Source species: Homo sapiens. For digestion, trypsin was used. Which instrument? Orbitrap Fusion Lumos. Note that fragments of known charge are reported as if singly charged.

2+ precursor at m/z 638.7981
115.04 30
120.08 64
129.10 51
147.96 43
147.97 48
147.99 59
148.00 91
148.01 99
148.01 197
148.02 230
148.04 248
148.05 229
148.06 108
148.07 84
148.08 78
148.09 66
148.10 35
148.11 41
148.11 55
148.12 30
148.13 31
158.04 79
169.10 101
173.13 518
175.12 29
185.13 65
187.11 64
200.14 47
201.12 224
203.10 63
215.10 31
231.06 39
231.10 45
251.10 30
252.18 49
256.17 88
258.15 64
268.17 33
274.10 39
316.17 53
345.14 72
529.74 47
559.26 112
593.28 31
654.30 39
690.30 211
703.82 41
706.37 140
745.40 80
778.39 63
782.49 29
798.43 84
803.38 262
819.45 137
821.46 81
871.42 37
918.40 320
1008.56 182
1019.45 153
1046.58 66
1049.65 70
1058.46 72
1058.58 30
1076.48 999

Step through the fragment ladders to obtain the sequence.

The precursor ion (m/z 638.7981, charge 2+) has a neutral mass of 1275.582 Da.

y ions: C-terminus first, starting mass water plus a proton (19.018):
y1 185.13: +166.11 = R(+10.01)
y2 316.17: +131.04 = M
y4 559.26: +243.09 = possibly D + Q, or E + N, or G + W (order not shown)
y5 690.30: +131.04 = M
y6 803.38: +113.08 = L/I
y7 918.40: +115.02 = D
y8 1019.45: +101.05 = T
y9 1076.48: +57.03 = G
Subtracting the last y ion from MH+: 200.11 = possibly L/I + S, or T + V (order not shown)

The b ions, taken from the N-terminus, build up from a proton (1.007):
b2 201.12: +200.11 = possibly L/I + S, or T + V (order not shown)
b3 258.15: +57.03 = G

From these steps alone: [200.11]GTDLM[243.09]MR(+10). Each L may be isoleucine.

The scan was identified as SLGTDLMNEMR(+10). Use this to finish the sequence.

SL weighs 200.116, for the gap of 200.11.
NE weighs 243.086, for the gap of 243.09.
Whole peptide: calculated 1275.583 Da, measured 1275.582.

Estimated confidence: 99%
Peak labels: y9 1076.48, a2 173.13, y7 918.40, y6 803.38, b2 201.12, y5 690.30, y8 1019.45, y4 559.26, y9-H2O 1058.46, y1 185.13, b3 258.15, y2 316.17, y9-H2O++ 529.74, int. GTD 274.10